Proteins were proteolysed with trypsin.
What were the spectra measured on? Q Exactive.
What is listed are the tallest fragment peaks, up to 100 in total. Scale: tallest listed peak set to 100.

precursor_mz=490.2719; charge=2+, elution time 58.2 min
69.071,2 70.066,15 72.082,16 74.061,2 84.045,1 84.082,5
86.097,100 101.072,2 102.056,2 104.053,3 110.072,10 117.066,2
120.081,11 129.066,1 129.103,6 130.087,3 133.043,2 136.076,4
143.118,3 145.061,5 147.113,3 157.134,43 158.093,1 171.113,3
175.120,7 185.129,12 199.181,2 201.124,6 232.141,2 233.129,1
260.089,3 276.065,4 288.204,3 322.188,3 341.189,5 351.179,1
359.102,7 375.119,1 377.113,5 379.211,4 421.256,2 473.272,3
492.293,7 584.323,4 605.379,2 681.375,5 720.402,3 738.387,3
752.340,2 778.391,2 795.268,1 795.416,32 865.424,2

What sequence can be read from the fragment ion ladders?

The neutral mass calculated from the precursor m/z 490.2719 and charge 2+ is 978.529 Da.

Here is the y series, read from the C-terminus and starting from water plus a proton (19.018):
y1 175.120: +156.102 = R
y2 322.188: +147.068 = F
y3 421.256: +99.068 = V
y4 584.323: +163.067 = Y
y5 681.375: +97.052 = P
y6 738.387: +57.012 = G
y7 795.416: +57.029 = G
Last y -> MH+ (whole peptide): 184.12 = a gap that may be A + L/I (this step gives no order)

That gives {184.12}GGPYVFR; these steps do not settle the rest.

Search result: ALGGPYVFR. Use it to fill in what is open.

AL weighs 184.121, for the gap of 184.12.
Whole peptide: calculated 978.529 Da, measured 978.529.

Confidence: high
Marked peaks: immonium P = 70.066, immonium V = 72.082, immonium L/I = 86.097, immonium F = 120.081, immonium Y = 136.076, internal LG-CO = 143.118, a2 = 157.134, y1-NH3 = 158.093, internal LG = 171.113, y1 = 175.120, b2 = 185.129, y2 = 322.188, y5 2+ = 341.189, y3 = 421.256, y4 = 584.323, y5 = 681.375, y6 = 738.387, y7-NH3 = 778.391, y7 = 795.416